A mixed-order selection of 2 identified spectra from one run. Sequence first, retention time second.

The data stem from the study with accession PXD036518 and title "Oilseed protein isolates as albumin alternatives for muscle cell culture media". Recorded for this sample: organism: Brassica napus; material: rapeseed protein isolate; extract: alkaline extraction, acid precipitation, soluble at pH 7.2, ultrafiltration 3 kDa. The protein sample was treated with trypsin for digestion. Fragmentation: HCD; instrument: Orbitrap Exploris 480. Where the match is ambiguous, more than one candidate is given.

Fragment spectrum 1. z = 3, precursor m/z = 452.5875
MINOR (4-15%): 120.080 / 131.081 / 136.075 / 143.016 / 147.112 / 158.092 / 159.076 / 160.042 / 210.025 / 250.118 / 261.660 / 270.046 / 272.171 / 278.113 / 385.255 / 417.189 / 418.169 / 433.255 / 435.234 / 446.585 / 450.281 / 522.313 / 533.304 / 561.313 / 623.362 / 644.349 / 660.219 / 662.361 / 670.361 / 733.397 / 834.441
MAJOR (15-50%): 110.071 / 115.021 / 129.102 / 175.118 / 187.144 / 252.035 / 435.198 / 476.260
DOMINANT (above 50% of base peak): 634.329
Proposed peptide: RIYQTATHLPR - 0.99
Ions assigned: immonium H = 110.071, immonium Y = 136.075, y1-NH3 = 158.092, y1 = 175.118, y4^2+ = 261.660, y2 = 272.171, y3 = 385.255, b3 = 433.255, prec-H2O^3+ = 446.585, y4 = 522.313, b4 = 561.313, y5 = 623.362, b5-H2O = 644.349, b5 = 662.361, b6 = 733.397, b7 = 834.441
Retention time: 31.6 min

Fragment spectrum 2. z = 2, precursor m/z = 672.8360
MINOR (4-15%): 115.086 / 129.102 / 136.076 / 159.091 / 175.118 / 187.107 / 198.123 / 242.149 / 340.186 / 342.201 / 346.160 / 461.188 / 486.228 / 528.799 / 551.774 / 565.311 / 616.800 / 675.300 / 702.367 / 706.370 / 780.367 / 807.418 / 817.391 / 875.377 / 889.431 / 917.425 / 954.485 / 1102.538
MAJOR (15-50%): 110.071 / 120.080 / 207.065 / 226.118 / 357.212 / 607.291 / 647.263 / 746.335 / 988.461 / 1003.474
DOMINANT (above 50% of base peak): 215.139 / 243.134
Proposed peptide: IEVWDHHAPQL - 0.99
Ions assigned: immonium H = 110.071, immonium W = 159.091, internal-PQ-CO = 198.123, a2 = 215.139, internal-PQ = 226.118, y2-H2O = 242.149, b2 = 243.134, y3-NH3 = 340.186, b3 = 342.201, internal-HHA = 346.160, y3 = 357.212, internal-DHHA = 461.188, y9^2+ = 551.774, y5 = 565.311, b10^2+ = 607.291, y6 = 702.367, b6 = 780.367, y7 = 817.391, a7 = 889.431, b7 = 917.425, b8 = 988.461, y8 = 1003.474, y9 = 1102.538
Retention time: 44.2 min